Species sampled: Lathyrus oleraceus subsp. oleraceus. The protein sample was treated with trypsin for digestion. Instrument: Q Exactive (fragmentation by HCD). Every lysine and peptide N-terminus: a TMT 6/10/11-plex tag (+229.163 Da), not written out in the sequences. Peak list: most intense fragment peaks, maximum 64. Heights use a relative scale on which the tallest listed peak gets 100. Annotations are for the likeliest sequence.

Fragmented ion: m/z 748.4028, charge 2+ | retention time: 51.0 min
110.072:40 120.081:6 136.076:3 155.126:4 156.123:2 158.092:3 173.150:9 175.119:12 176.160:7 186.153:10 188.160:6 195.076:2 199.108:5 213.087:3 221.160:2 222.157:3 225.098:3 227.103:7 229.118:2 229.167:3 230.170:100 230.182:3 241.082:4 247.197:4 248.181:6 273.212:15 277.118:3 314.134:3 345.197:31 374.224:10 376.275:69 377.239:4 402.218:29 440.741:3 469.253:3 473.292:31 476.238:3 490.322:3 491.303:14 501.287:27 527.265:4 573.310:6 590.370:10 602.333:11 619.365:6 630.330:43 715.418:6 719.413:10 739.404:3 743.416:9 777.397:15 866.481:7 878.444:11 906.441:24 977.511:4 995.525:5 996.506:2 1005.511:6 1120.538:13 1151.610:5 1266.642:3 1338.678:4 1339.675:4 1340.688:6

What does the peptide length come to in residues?
It has 9 residues.

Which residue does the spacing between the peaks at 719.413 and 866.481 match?
The gap amounts to 147.068; the matching residue is phenylalanine (F) at residue mass 147.068.

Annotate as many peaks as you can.
120.081 F immonium
229.118 int VE
230.170 whole tag
277.118 int EF
345.197 b(1)
374.224 a(2)
376.275 y(1)
402.218 b(2)
473.292 a(3)
491.303 y(2)
501.287 b(3)
590.370 y(3)
602.333 a(4)
630.330 b(4)
719.413 y(4)
739.404 parent-H2O++
777.397 b(5)
866.481 y(5)
878.444 a(6)
906.441 b(6)
977.511 y(6)-H2O
995.525 y(6)
1005.511 b(7)
1120.538 b(8)
1151.610 y(8)

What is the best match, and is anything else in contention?
DGVEFEVDK (high, 90%)

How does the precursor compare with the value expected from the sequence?
The theoretical value, m/z 748.4059, yields a relative error of -4.1 ppm.

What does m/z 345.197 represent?
mz=345.197; ion=b(1); description=the first residue (D), charge 1+

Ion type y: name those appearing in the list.
y1, y2, y3, y4, y5, y6 and y8.